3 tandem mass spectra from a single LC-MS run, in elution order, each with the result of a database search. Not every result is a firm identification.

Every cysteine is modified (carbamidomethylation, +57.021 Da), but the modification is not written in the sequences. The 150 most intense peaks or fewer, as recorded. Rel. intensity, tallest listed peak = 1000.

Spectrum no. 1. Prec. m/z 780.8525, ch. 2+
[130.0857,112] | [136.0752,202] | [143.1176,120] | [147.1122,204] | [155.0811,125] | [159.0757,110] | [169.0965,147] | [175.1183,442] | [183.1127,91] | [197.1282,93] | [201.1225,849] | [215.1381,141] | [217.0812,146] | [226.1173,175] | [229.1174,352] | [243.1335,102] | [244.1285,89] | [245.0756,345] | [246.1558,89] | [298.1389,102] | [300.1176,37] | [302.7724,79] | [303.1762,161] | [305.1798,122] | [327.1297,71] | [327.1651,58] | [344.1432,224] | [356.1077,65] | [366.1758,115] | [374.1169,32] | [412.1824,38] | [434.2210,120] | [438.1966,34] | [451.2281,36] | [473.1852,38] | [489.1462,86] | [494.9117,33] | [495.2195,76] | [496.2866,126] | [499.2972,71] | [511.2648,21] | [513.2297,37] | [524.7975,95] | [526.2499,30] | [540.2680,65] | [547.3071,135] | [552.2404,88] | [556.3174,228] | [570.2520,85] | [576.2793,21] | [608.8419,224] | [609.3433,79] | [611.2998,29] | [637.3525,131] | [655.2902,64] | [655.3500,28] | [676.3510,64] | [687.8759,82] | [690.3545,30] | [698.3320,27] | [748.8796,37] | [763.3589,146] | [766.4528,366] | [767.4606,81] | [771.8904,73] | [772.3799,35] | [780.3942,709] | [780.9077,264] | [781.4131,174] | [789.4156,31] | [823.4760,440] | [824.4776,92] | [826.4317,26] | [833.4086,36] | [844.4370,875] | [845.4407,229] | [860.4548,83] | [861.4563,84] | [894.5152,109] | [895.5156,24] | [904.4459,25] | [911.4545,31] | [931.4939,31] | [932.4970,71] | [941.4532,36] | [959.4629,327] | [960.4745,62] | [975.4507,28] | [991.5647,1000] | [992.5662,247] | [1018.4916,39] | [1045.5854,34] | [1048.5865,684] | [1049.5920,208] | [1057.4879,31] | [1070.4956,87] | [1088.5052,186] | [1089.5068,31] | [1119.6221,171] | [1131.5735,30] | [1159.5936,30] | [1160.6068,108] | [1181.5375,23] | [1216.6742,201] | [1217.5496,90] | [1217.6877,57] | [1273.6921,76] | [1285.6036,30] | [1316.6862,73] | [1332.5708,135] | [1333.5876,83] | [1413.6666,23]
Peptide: DLDEEDPAEVE[+14.0157]ASK
Match probability: 35%
Alternatives: DLDEEDPAE[+14.0157]VEASK, probability 20%
Peak assignments (best match):
- y1-17, 130.0857
- y1, 147.1122
- a2, 201.1225
- b2, 229.1174
- internal-PAE, 298.1389
- y3, 305.1798
- b3, 344.1432
- internal-DEE-18, 356.1077
- internal-DEE, 374.1169
- b4, 473.1852
- internal-DEED, 489.1462
- y5, 547.3071
- internal-PAEVE[+14.0157]A, 611.2998
- y6, 676.3510
- y8-18, 826.4317
- y8, 844.4370
- y8 iso1, 845.4407
- y9-18, 941.4532
- y9, 959.4629
- y9 iso1, 960.4745
- y10-18, 1070.4956
- y10, 1088.5052
- y10 iso1, 1089.5068
- y11, 1217.5496
- y12, 1332.5708

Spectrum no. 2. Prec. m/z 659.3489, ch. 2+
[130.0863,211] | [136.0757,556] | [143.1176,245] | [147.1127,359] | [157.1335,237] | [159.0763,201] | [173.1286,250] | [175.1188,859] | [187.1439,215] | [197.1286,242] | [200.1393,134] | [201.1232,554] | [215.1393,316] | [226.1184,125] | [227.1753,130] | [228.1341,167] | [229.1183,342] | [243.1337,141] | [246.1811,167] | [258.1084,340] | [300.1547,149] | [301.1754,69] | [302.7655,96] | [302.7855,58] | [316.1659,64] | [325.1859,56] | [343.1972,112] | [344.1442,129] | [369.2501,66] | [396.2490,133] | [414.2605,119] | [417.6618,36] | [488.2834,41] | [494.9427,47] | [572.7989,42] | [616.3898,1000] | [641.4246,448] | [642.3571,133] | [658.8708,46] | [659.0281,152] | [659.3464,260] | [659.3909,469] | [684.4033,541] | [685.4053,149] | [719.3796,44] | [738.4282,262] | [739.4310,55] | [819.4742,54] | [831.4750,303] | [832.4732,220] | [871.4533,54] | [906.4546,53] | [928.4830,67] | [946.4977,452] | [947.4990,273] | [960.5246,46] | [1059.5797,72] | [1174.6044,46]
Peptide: AADIDFPVLAER with an M+1 precursor
Match probability: 99%
Alternatives: none
Modified residues: none | Monoisotopic mass: 1315.6772 Da | Intensity explained: 30% | Bonds covered: 7 of 11 | Residues whose order the peaks leave open: P7-V8, L9-E11
Peak assignments:
- y1, 175.1188
- b3, 258.1084
- internal-ADI, 300.1547
- internal-DID, 344.1442
- y4, 488.2834
- y6, 684.4033
- y6 iso1, 685.4053
- y7, 831.4750
- y7 iso1, 832.4732
- y8-18, 928.4830
- y8, 946.4977
- y8 iso1, 947.4990
- y9, 1059.5797
- y10, 1174.6044

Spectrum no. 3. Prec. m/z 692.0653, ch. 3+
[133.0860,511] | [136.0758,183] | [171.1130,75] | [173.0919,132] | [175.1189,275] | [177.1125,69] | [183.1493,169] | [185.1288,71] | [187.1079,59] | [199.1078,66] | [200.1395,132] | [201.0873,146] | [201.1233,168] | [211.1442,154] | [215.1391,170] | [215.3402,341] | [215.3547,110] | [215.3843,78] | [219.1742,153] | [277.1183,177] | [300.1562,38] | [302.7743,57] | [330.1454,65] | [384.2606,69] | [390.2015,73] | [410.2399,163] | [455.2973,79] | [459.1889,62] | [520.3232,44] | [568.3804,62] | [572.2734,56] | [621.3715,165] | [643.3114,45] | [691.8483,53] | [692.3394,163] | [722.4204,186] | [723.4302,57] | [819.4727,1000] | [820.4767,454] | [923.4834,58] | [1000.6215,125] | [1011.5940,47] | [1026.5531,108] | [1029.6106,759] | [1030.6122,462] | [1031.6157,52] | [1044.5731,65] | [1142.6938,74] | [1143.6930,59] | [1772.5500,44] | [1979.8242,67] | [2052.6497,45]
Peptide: EAFELAAAKLPIPTTFVVR with an M+1 precursor
Match probability: 90%
Alternatives: none
Modified residues: none | Monoisotopic mass: 2072.1670 Da | Intensity explained: 68% | Bonds covered: 8 of 18 | Residues whose order the peaks leave open: E1-A2, F3-K9, P11-I12, F16-V18
Peak assignments:
- internal-PT-28, 171.1130
- a2, 173.0919
- y1, 175.1189
- internal-LP-28, 183.1493
- internal-LA, 185.1288
- internal-PT, 199.1078
- internal-AK, 200.1395
- b2, 201.0873
- internal-LP, 211.1442
- internal-FE, 277.1183
- internal-PTT, 300.1562
- b3-18, 330.1454
- internal-AAKL, 384.2606
- internal-FEL, 390.2015
- y7^2, 410.2399
- b4-18, 459.1889
- y4, 520.3232
- b5-18, 572.2734
- y5, 621.3715
- b6-18, 643.3114
- y6, 722.4204
- y6 iso1, 723.4302
- y7, 819.4727
- y7 iso1, 820.4767
- y9-18, 1011.5940
- b10-18, 1026.5531
- y9, 1029.6106
- y9 iso1, 1030.6122
- y9 iso2, 1031.6157
- b10, 1044.5731
- y10, 1142.6938
- y10 iso1, 1143.6930

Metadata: The enzyme used for digestion was trypsin. MS used: Q Exactive.